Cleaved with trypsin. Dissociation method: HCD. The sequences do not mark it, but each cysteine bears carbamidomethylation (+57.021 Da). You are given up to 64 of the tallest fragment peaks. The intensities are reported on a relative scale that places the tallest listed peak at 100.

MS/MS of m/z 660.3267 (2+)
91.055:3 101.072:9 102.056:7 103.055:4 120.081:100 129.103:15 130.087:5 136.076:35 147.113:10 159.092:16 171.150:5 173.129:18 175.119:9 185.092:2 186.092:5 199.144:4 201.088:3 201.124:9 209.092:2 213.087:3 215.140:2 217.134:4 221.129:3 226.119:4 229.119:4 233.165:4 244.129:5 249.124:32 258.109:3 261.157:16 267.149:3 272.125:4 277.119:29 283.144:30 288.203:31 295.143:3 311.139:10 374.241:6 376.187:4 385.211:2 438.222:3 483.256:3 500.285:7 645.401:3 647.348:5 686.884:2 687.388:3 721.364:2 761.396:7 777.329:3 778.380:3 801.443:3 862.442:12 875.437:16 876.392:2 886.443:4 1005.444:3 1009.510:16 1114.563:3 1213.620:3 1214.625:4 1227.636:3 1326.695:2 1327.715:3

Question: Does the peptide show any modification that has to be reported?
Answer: None.

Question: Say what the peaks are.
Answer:
  120.081 imm. F
  136.076 imm. Y
  175.119 y1
  185.092 int PD-CO
  201.124 int DL-CO
  213.087 int PD
  221.129 int FT-CO
  229.119 int DL
  249.124 int FT
  267.149 int FF-CO
  283.144 a2
  288.203 y2
  295.143 int FF
  311.139 b2
  483.256 y4-NH3
  500.285 y4
  647.348 y5
  761.396 y6
  862.442 y7
  1009.510 y8

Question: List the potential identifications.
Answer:
- YFFTNFPDLR - confident, 99%

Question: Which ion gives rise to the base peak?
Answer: The ion imm. F accounts for m/z 120.081: the immonium ion of phenylalanine.

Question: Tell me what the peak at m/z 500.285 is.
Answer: The ion at m/z 500.285 is y4, corresponding to the last 4 residues (PDLR), charge 1+.